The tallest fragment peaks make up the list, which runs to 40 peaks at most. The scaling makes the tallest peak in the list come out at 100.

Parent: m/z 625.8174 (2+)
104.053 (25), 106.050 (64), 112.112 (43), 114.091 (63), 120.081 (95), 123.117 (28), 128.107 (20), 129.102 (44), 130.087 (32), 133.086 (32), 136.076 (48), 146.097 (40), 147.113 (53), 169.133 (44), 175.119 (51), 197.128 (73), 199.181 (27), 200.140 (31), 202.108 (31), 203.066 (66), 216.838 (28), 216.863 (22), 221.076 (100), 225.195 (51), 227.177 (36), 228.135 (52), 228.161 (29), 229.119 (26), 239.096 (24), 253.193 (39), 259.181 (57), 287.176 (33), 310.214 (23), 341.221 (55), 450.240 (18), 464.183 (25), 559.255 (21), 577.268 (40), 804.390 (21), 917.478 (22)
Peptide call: DGSGFLINLIDS (confidence 0.99)
Modified residues: none; Elemental formula: C55H87N13O20; Mass error: +1.0 ppm; Explained intensity: 31%; Bond coverage: 6 of 11; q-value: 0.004; Taxon: Mus musculus; Observed mass: 1249.620 Da
Annotated peaks: y1 at 106.050 | imm(F) at 120.081 | y2-H2O at 203.066 | y2 at 221.076 | internal-LIN at 341.221 | b5 at 464.183 | b6-H2O at 559.255 | b6 at 577.268 | b8 at 804.390 | b9 at 917.478

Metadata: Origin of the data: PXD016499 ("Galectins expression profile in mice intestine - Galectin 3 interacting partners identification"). Organism: Mus musculus. Sample conditions: strain: C57BL/6; material: jejunum enterocytes. Proteins were subjected to digestion with trypsin. Fragmentation mode: HCD.